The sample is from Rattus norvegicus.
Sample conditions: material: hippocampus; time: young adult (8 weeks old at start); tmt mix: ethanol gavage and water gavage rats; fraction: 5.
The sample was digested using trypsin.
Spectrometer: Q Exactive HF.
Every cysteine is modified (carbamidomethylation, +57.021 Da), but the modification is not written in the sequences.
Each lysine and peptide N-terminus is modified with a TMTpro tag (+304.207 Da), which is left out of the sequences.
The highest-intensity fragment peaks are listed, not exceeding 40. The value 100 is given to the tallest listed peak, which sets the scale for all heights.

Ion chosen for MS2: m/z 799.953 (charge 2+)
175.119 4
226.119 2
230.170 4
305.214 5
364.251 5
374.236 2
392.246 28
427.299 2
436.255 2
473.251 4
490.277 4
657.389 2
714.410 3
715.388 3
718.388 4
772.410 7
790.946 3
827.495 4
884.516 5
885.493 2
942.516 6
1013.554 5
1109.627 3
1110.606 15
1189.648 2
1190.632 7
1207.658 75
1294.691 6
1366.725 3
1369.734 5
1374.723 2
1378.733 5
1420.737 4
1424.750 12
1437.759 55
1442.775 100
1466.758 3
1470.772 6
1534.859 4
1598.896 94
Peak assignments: 175.119 = y1, 490.277 = y4, 715.388 = y6, 772.410 = y7, 885.493 = y8, 942.516 = y9, 1013.554 = y10, 1110.606 = y11, 1207.658 = y12, 392.246 = b1, 657.389 = b4, 714.410 = b5, 827.495 = b6, 884.516 = b7, 1109.627 = b9, 473.251 = y4-NH3, 1190.632 = y12-NH3, 1189.648 = b10-NH3, 364.251 = a1, 790.946 = precursor-H2O++, 1598.896 = precursor, 226.119 = internal PAG, 436.255 = internal PPAGL, 305.214 = intact tag
Putative peptide: SPPAGLGPQPAFR
Assignment confidence: confident, 99%
PTMs: only the fixed ones
Molecular formula: C67[13C]7H116N18[15N]2O19
Share of listed intensity explained: 57%
Cleavages seen: 9 of 12
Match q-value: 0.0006
Protein match: Plexin-A1 (Plxna1, A0A8I6AGW9)
Residues: 129-141
Species: Rattus norvegicus
Measured neutral mass: 1597.891 Da